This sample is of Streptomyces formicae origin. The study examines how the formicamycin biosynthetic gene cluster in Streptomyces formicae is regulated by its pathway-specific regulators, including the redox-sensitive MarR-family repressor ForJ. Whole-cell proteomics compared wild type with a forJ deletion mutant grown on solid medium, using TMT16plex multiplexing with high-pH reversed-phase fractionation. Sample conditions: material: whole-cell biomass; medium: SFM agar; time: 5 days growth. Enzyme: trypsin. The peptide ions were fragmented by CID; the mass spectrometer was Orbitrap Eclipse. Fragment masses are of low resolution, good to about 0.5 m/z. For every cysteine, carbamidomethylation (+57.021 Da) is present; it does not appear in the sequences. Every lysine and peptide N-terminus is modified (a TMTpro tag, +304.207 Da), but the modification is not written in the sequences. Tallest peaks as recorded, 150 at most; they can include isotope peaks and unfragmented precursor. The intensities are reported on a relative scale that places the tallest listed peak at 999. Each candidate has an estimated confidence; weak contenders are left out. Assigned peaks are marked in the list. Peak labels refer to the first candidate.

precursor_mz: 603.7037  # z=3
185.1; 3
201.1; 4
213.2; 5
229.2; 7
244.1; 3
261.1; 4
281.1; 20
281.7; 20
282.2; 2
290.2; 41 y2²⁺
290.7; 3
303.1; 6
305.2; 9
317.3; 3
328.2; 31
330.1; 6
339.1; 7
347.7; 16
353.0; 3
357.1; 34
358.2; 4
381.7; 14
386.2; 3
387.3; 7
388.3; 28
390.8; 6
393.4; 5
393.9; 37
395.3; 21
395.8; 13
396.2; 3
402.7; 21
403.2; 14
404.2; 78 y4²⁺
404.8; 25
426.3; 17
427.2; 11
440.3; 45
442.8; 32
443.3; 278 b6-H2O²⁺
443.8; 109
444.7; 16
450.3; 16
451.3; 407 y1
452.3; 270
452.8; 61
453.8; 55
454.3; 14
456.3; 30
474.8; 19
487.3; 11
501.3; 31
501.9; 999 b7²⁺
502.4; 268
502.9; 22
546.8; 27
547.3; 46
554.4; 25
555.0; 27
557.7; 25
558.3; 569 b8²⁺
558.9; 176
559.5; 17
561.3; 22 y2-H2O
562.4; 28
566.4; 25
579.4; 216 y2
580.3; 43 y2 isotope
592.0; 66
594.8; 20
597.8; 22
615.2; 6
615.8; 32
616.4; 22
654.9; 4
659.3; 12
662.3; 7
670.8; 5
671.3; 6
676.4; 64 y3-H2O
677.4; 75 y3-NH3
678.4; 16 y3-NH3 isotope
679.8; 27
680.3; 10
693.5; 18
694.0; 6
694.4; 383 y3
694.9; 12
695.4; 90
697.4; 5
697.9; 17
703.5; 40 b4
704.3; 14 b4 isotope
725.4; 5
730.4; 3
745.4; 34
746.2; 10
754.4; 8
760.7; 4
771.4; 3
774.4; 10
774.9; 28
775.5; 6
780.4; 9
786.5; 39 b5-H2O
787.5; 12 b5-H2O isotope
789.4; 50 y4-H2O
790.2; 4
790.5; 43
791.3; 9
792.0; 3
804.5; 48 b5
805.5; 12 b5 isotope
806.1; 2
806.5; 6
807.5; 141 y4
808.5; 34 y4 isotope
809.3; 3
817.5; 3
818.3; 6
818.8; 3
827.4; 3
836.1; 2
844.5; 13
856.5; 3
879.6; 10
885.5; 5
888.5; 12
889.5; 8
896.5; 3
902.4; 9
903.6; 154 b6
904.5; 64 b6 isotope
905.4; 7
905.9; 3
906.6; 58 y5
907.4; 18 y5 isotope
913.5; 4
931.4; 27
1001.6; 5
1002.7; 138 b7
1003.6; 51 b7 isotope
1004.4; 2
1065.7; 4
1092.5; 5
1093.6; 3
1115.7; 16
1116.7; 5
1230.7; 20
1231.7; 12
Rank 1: N[Deamidated]GLLTVVLDQK, probability 98%
Mods: deamidation on N1
Theoretical neutral mass: 1808.0904 Da
Explained intensity: 61%
Cleavages seen: 7 of 10
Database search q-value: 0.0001
Observed mass: 1808.089 Da
Order not fixed by the main ion series: N1-L4